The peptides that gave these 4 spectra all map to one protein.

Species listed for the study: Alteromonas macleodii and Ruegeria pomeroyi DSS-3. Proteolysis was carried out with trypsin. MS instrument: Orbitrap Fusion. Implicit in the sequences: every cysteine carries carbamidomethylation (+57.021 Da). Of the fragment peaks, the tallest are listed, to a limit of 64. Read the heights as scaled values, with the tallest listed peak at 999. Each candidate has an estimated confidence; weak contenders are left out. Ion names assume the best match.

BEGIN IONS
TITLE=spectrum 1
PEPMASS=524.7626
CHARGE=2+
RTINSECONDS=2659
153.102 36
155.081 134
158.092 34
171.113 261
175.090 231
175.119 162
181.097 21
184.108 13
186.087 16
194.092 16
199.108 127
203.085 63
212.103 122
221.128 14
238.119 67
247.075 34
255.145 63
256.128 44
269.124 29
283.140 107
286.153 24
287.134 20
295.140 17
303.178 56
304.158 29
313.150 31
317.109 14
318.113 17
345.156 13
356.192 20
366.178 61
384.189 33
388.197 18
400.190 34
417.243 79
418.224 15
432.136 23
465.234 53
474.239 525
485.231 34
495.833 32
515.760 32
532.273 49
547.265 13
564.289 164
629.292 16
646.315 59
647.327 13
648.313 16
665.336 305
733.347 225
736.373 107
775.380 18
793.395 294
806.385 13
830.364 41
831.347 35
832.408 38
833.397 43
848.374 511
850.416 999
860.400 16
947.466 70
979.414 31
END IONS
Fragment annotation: [(175.12, "y(1)+ +R"), (303.18, "y(3)+ +GA"), (564.29, "y(5)+ +FN"), (665.34, "y(6)+ +T"), (736.37, "y(7)+ +A"), (793.40, "y(8)+ +G"), (850.42, "y(9)+ +G"), (947.47, "y(10)+ +P"), (474.24, "y(10)++"), (199.11, "b(2)+ +TP"), (256.13, "b(3)+ +G"), (313.15, "b(4)+ +G"), (384.19, "b(5)+ +A"), (485.23, "b(6)+ +T"), (158.09, "y(1)-NH3+"), (286.15, "y(3)-NH3+"), (400.19, "y(4)-NH3+"), (547.27, "y(5)-NH3+"), (647.33, "y(6)-H2O+"), (648.31, "y(6)-NH3+"), (775.38, "y(8)-H2O+"), (388.20, "y(8)-H2O++"), (832.41, "y(9)-H2O+"), (833.40, "y(9)-NH3+"), (465.23, "y(10)-H2O++"), (181.10, "b(2)-H2O+"), (238.12, "b(3)-H2O+"), (295.14, "b(4)-H2O+"), (366.18, "b(5)-H2O+"), (171.11, "a(2)+"), (356.19, "a(5)+"), (515.76, "precursor-H2O++"), (155.08, "internal PG"), (186.09, "internal GGA"), (212.10, "internal PGG"), (283.14, "internal PGGA"), (287.13, "internal GGAT")]
Likeliest peptide: TPGGATFNGAR
Match confidence: 99%

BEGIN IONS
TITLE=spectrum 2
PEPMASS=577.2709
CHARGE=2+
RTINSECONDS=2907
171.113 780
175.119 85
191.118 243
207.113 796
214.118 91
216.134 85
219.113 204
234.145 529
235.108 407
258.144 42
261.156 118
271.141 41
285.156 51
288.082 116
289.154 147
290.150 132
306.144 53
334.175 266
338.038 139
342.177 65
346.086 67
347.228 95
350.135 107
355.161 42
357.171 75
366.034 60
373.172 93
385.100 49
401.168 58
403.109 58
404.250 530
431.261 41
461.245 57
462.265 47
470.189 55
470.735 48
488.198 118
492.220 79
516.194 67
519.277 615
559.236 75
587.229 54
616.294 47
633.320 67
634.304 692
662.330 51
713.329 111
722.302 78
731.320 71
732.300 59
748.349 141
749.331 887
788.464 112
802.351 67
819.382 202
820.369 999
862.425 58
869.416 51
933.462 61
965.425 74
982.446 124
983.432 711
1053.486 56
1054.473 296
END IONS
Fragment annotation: [(234.15, "y(2)+ +SK"), (347.23, "y(3)+ +I"), (404.25, "y(4)+ +G"), (519.28, "y(5)+ +D"), (634.30, "y(6)+ +N(deam)"), (749.33, "y(7)+ +D"), (820.37, "y(8)+ +A"), (983.43, "y(9)+ +Y"), (492.22, "y(9)++"), (1054.47, "y(10)+ +A"), (171.11, "b(2)+ +VA"), (334.18, "b(3)+ +Y"), (216.13, "y(2)-H2O+"), (616.29, "y(6)-H2O+"), (731.32, "y(7)-H2O+"), (732.30, "y(7)-NH3+"), (802.35, "y(8)-H2O+"), (965.43, "y(9)-H2O+"), (207.11, "internal AY-CO"), (235.11, "internal AY"), (258.14, "internal GIS"), (288.08, "internal N(deam)DG"), (306.14, "internal AYA"), (346.09, "internal DN(deam)D"), (350.14, "internal YAD"), (373.17, "internal DGIS"), (401.17, "internal N(deam)DGI"), (403.11, "internal DN(deam)DG")]
Likeliest peptide: VAYADN(deam)DGISK
Match confidence: 98%

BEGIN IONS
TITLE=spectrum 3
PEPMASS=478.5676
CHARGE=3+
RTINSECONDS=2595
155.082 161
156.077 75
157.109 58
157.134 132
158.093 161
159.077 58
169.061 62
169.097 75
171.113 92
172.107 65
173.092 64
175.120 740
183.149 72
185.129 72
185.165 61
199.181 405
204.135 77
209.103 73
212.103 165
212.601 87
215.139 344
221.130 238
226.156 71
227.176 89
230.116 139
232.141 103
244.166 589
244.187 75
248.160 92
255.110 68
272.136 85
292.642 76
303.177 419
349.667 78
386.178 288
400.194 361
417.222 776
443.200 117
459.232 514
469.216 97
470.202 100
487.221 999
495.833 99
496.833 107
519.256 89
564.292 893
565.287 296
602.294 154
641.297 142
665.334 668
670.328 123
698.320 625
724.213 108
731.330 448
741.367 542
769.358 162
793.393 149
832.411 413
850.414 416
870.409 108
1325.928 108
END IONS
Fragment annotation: [(175.12, "y(1)+ +R"), (303.18, "y(3)+ +GA"), (417.22, "y(4)+ +N"), (564.29, "y(5)+ +F"), (665.33, "y(6)+ +T"), (793.39, "y(8)+ +GA"), (850.41, "y(9)+ +G"), (272.14, "b(2)+ +RD"), (386.18, "b(3)+ +N"), (487.22, "b(4)+ +T"), (292.64, "b(5)++ +P"), (641.30, "b(6)+ +G"), (698.32, "b(7)+ +G"), (349.67, "b(7)++"), (769.36, "b(8)+ +A"), (870.41, "b(9)+ +T"), (157.11, "y(1)-H2O+"), (158.09, "y(1)-NH3+"), (400.19, "y(4)-NH3+"), (832.41, "y(9)-H2O+"), (255.11, "b(2)-NH3+"), (469.22, "b(4)-H2O+"), (470.20, "b(4)-NH3+"), (459.23, "a(4)+"), (670.33, "a(7)+"), (741.37, "a(8)+"), (155.08, "internal PG"), (173.09, "internal AT"), (212.10, "internal PGG")]
Likeliest peptide: RDNTPGGATFNGAR
Match confidence: 99%

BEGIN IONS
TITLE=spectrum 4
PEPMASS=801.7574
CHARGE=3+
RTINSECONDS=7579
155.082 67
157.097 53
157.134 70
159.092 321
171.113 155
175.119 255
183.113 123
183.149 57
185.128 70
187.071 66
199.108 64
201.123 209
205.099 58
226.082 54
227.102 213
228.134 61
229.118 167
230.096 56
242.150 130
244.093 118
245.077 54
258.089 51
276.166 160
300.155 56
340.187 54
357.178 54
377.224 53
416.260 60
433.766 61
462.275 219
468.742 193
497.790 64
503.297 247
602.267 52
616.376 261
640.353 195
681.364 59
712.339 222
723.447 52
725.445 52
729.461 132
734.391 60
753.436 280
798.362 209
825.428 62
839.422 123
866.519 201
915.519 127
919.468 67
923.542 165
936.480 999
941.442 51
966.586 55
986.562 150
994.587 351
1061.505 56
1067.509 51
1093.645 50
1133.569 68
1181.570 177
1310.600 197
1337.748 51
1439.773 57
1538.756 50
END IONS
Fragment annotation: [(175.12, "y(1)+ +R"), (276.17, "y(2)+ +T"), (681.36, "y(5)+ +YLE"), (839.42, "y(7)+ +GT"), (936.48, "y(8)+ +P"), (468.74, "y(8)++"), (1067.51, "y(9)+ +M"), (1181.57, "y(10)+ +N"), (1310.60, "y(11)+ +E"), (640.35, "b(6)+"), (753.44, "b(7)+ +I"), (377.22, "b(7)++"), (866.52, "b(8)+ +I"), (433.77, "b(8)++"), (923.54, "b(9)+ +G"), (462.28, "b(9)++"), (994.59, "b(10)+ +A"), (497.79, "b(10)++"), (1093.65, "b(11)+ +V"), (734.39, "b(14)++ +ENM"), (725.45, "a(7)+"), (966.59, "a(10)+"), (155.08, "internal PG"), (157.10, "internal VG"), (171.11, "internal IG"), (201.12, "internal VE-CO"), (226.08, "internal EN-H2O"), (228.13, "internal NI"), (229.12, "internal VE"), (242.15, "internal IGA"), (244.09, "internal EN"), (300.16, "internal AVE"), (357.18, "internal GAVE")]
Likeliest peptide: RVNVGNIIGAVENMPGTYLETR
Match confidence: 90%

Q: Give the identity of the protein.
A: Outer membrane porin (SPO3430, Q5LMY2, Ruegeria pomeroyi).

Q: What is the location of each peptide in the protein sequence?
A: RDNTPGGATFNGAR (88-101), TPGGATFNGAR (91-101), RVNVGNIIGAVENMPGTYLETR (110-131), VAYADNDGISK (239-249).

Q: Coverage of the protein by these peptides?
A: Coverage: 47 of 337 residues, 14%.